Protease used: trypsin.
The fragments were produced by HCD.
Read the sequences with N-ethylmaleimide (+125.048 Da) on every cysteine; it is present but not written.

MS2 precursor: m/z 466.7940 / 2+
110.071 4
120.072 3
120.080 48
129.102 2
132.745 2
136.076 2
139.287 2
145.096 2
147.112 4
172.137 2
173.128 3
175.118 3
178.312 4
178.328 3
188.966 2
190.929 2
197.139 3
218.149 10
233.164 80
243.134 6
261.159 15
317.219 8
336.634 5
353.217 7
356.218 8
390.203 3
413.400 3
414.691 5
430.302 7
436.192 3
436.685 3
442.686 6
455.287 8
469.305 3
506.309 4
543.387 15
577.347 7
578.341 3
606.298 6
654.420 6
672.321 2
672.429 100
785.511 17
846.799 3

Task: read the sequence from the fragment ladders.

Since the precursor at m/z 466.7940 has charge 2+, its neutral mass is 931.573 Da.

Take water plus a proton (19.018) as the start and read the y series from the C-terminus:
y1 147.112: +128.094 = K
y2 218.149: +71.037 = A
y3 317.219: +99.070 = V
y4 430.302: +113.083 = L/I
y5 543.387: +113.085 = L/I
y6 672.429: +129.042 = E
y7 785.511: +113.082 = L/I
Beyond the last y ion, up to the whole peptide (MH+): 147.07 = F

b series, reading in from the N-terminus, initial value a proton (1.007):
b2 261.159: +260.152 = tentatively F + L/I, order unknown
b3 390.203: +129.044 = E

matched_peptide = FIEILVAK; calculated_mass = 931.574 Da. Caveat: nothing in these steps tells L from I.

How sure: 0.99
Fragment matches: 120.080 (imm(F)) | 129.102 (y1-H2O) | 147.112 (y1) | 218.149 (y2) | 233.164 (a2) | 243.134 (int(IE)) | 261.159 (b2) | 317.219 (y3) | 356.218 (int(IEI)) | 390.203 (b3) | 430.302 (y4) | 455.287 (int(EILV)) | 469.305 (int(IEIL)) | 543.387 (y5) | 654.420 (y6-H2O) | 672.429 (y6) | 785.511 (y7)